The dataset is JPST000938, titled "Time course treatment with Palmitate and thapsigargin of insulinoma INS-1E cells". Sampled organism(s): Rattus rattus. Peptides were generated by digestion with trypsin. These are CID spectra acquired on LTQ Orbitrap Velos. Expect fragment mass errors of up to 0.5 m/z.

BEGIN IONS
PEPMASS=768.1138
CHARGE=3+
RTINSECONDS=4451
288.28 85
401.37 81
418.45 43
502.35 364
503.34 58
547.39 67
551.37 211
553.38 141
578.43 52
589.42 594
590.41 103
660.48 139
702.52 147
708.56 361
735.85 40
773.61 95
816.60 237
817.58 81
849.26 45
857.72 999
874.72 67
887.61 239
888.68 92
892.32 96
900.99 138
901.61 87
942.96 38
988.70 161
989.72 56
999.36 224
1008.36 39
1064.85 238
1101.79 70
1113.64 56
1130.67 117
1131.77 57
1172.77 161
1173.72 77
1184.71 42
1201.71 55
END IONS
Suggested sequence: [iTRAQ8plex]-LEILTNLANEANISTLLR
Estimated confidence: 99%
Modified residues: an iTRAQ 8-plex tag on the N-terminus; Molecular formula: C94[13C]7H176N27[15N]O32; Calculated monoisotopic mass: 2301.3211 Da; Precursor mass error: -0.6 ppm; Precursor neutral mass: 2301.320 Da
What each peak is: 288.28 y2 | 401.37 y3 | 418.45 b1 | 502.35 y4 | 503.34 y4 isotope | 547.39 b2 | 551.37 b7++ | 589.42 y5 | 590.41 y5 isotope | 660.48 b3 | 702.52 y6 | 708.56 b10++ | 773.61 b4 | 816.60 y7 | 817.58 y7 isotope | 857.72 b13++ | 874.72 b5 | 887.61 y8 | 888.68 y8 isotope | 892.32 b14-H2O++ | 900.99 b14++ | 988.70 b6 | 989.72 b6 isotope | 999.36 b16-H2O++ | 1008.36 b16++ | 1064.85 b17++ | 1101.79 b7 | 1113.64 y10-NH3 | 1130.67 y10 | 1131.77 y10 isotope | 1172.77 b8 | 1173.72 b8 isotope | 1184.71 y11-NH3 | 1201.71 y11